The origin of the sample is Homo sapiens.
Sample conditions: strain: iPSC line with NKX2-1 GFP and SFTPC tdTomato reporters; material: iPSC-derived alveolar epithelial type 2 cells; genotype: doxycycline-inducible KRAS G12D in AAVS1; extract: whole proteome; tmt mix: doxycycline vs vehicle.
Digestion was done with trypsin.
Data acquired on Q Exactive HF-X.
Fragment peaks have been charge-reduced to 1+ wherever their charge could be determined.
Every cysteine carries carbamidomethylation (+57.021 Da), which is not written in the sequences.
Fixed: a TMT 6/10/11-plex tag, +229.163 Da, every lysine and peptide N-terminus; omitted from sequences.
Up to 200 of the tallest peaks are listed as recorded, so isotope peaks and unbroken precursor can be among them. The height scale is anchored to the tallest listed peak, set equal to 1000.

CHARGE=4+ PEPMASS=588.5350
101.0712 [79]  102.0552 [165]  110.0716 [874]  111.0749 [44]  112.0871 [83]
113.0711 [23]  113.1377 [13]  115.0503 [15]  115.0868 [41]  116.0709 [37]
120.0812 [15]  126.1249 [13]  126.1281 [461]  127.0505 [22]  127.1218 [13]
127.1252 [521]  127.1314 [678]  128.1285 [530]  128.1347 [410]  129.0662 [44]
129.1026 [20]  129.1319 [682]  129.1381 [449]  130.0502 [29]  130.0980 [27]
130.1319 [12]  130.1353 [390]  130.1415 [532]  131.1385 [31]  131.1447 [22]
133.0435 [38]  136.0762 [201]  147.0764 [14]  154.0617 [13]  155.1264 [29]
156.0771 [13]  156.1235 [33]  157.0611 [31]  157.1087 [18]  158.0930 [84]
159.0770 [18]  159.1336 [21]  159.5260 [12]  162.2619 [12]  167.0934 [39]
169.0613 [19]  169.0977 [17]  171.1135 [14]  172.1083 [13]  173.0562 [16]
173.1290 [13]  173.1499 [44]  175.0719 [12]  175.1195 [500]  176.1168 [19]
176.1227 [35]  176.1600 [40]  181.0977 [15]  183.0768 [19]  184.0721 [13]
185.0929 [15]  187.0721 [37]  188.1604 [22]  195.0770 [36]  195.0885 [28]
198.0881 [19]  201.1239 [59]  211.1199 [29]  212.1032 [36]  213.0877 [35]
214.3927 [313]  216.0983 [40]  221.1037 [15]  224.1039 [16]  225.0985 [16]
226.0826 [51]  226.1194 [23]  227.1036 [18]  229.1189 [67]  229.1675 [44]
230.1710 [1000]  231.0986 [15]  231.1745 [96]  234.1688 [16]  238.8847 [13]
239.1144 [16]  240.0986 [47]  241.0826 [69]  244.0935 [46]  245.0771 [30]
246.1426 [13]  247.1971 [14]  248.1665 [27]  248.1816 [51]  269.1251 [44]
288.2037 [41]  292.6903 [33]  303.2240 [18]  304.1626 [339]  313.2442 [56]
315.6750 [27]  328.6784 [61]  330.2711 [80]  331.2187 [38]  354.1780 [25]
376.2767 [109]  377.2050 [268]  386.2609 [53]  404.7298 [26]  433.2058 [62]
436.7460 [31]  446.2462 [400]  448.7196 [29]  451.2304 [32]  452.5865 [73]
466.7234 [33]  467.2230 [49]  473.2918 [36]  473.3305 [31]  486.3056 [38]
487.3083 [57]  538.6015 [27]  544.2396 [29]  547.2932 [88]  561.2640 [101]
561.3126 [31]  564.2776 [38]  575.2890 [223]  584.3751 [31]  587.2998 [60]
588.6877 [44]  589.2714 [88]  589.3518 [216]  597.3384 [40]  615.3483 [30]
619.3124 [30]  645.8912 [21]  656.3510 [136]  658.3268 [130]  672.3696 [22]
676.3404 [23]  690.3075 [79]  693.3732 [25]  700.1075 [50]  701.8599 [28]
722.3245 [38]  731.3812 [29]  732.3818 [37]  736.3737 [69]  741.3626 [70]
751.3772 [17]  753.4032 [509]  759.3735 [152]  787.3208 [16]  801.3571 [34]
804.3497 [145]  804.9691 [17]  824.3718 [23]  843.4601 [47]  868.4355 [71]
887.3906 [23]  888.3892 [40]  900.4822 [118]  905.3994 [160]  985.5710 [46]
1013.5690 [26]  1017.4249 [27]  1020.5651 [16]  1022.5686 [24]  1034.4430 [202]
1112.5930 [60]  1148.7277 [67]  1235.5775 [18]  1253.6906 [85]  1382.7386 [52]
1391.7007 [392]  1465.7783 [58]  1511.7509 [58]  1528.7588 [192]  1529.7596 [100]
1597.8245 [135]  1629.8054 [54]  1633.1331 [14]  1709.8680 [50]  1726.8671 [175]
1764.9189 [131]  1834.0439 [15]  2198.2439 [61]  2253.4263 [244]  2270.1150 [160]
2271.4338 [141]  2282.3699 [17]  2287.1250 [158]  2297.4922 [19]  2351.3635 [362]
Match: TDEM[Oxidation]THKETNEQEER (prob. 0.99)
Formula: C89[13C]8H157N25[15N]2O38S | Monoisotopic mass: 2350.1113 Da | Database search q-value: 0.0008 | Source protein: Protein ELYS (AHCTF1, Q8WYP5) | Location: 2069-2083 | Species: Homo sapiens | Measured neutral mass: 2350.111 Da | Order not shown by the fragments: none
Annotated peaks: imm Q 101.0712 | imm E 102.0552 | imm H 110.0716 | imm H+i 111.0749 | imm R-NH3 112.0871 | reporter 126.1249 | reporter 126.1281 | reporter 127.1218 | reporter 127.1252 | reporter 127.1314 | reporter 128.1285 | reporter 128.1347 | reporter 129.1319 | reporter 129.1381 | reporter 130.1319 | reporter 130.1353 | reporter 130.1415 | reporter 131.1385 | reporter 131.1447 | y1-H2O 157.1087 | y1-NH3 158.0930 | y1 175.1195 | y1+i 176.1227 | whole tag 230.1710 | whole tag+i 231.1745 | a1 303.2240 | y2 304.1626 | b1 331.2187 | y3 433.2058 | b2 446.2462 | y4-NH3 544.2396 | a3 547.2932 | y4 561.2640 | b3 575.2890 | b4-CH4SO 658.3268 | y5 690.3075 | b4 722.3245 | b5-CH4SO 759.3735 | y6-NH3 787.3208 | y6 804.3497 | y7-H2O 887.3906 | y7 905.3994 | y8 1034.4430 | b7-CH4SO 1253.6906 | b8-CH4SO 1382.7386 | y9 1391.7007 | y10 1528.7588 | y10+i 1529.7596 | b10-CH4SO 1597.8245 | y11 1629.8054 | b11-CH4SO 1726.8671